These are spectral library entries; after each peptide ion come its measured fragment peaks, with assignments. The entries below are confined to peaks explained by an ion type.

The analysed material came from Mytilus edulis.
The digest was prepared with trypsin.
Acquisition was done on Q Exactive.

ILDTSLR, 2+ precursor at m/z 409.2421
```
86.096=1.00 (L/I immonium)
88.039=0.01 (D immonium)
158.091=0.02 (y1-NH3)
173.128=0.01 (int(SL-CO))
175.118=0.11 (y1)
183.112=0.02 (int(SL-H2O))
199.180=0.22 (a2)
201.123=0.16 (int(SL))
227.174=0.03 (b2)
229.117=0.04 (int(LD))
271.176=0.02 (y2-NH3)
286.103=0.02 (int(DTS-H2O))
288.202=0.01 (y2)
304.113=0.01 (int(DTS))
358.208=0.02 (y3-NH3)
375.233=0.02 (y3)
476.283=0.19 (y4)
573.297=0.03 (y5-H2O)
591.307=0.35 (y5)
704.391=0.16 (y6)
```
ID confidence: 0.99

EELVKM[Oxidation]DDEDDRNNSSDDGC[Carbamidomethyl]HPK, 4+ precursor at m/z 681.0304
```
226.154=0.15 (y2-H2O)
228.170=0.11 (int(VK))
231.097=0.39 (a2)
241.081=0.28 (b2-H2O)
244.165=1.00 (y2)
259.092=0.42 (b2)
298.095=0.07 (int(C[Carbamidomethyl]H))
299.642=0.24 (y5^2)
354.164=0.45 (b3-H2O)
355.117=0.14 (int(GC[Carbamidomethyl]H))
357.151=0.10 (y6^2)
363.212=0.07 (y3-H2O)
372.177=0.14 (b3)
381.225=0.06 (y3)
453.233=0.09 (b4-H2O)
458.186=0.12 (y8^2)
470.142=0.08 (int(DGC[Carbamidomethyl]H))
541.260=0.14 (y4)
598.272=0.89 (y5)
713.301=0.66 (y6)
750.959=0.27 (y19^3)
810.329=0.11 (y7-H2O)
828.325=0.66 (y7)
851.846=0.10 (b14-NH3^2)
860.354=0.09 (b14^2)
864.839=0.12 (y15-NH3^2)
915.365=0.39 (y8)
958.409=0.10 (b8-H2O)
```
ID confidence: 0.99

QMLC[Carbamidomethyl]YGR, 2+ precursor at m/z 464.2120
```
84.045=0.14 (Q-NH3 immonium)
86.097=1.00 (L/I immonium)
101.071=0.05 (a1)
104.053=0.04 (M immonium)
112.087=0.01 (R-NH3 immonium)
133.043=0.09 (C(cam) immonium)
136.075=0.26 (Y immonium)
158.092=0.03 (y1-NH3)
175.118=0.11 (y1)
232.111=0.04 (a2)
232.139=0.09 (y2)
242.095=0.08 (b2-H2O)
274.121=0.02 (int(LC[Carbamidomethyl]))
378.176=0.03 (y3-NH3)
395.202=0.16 (y3)
455.204=0.16 (precursor-H2O^2)
538.206=0.03 (y4-NH3)
555.232=0.25 (y4)
668.316=0.28 (y5)
799.356=0.03 (y6)
```
ID confidence: 0.99